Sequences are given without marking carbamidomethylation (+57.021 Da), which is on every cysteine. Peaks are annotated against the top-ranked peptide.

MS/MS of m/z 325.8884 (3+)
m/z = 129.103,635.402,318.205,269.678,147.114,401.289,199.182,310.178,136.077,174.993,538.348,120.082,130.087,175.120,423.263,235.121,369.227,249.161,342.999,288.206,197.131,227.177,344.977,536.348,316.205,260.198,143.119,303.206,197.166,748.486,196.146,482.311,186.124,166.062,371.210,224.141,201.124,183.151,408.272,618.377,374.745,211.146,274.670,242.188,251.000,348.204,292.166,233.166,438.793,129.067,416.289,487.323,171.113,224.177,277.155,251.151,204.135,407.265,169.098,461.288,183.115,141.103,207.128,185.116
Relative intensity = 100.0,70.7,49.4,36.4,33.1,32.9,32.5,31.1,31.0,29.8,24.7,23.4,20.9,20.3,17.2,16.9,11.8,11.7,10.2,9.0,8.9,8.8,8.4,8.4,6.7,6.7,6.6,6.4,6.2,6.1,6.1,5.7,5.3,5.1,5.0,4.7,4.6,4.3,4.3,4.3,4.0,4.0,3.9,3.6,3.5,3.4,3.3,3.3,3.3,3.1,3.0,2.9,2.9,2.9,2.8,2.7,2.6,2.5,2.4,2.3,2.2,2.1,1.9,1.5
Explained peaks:
y1: 175.120
y2: 288.206
y3: 401.289
y4: 538.348
y4 2+: 269.678
y5: 635.402
y5 2+: 318.205
y6: 748.486
y6 2+: 374.745
y7 2+: 438.793
y5-NH3: 618.377
b2-NH3: 211.146
LPH internal: 348.204
LPHL internal: 461.288
Proposed peptides: {"VKLPHLIR": 0.99}
PTMs: none; Monoisotopic mass: 974.6389 Da; Error: +4.6 ppm; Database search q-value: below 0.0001; Order not shown by the fragments: none

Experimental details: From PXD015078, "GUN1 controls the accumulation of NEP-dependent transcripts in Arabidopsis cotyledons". The analysed material came from Arabidopsis thaliana. Sample details: strain: Col-0; genotype: wild type; material: seedlings (cotyledons); treatment: lincomycin; time: 6 days after sowing; extract: soluble protein fraction. Proteins were subjected to digestion with trypsin. Note that the instrument was Q Exactive.